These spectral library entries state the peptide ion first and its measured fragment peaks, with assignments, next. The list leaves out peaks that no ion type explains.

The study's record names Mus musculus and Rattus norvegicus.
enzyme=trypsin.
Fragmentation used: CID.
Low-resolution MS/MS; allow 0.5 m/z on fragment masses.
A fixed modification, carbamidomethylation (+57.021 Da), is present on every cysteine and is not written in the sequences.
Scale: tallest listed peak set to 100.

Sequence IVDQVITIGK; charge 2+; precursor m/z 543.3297
185.10 10 a2
204.11 4 y2
213.09 12 b2
310.23 2 b3-H2O
317.22 6 y3
328.25 4 b3
370.74 16 y7-H2O^2+
379.68 25 y7^2+
418.28 20 y4
456.32 7 b4
555.34 7 b5
613.38 4 y6-NH3
630.45 17 y6
631.31 5 y6 isotope
668.38 9 b6
669.47 3 b6 isotope
740.45 3 y7-H2O
758.51 14 y7
769.44 4 b7
864.57 4 b8-H2O
873.49 100 y8
882.56 4 b8
972.65 7 y9
Confidence: high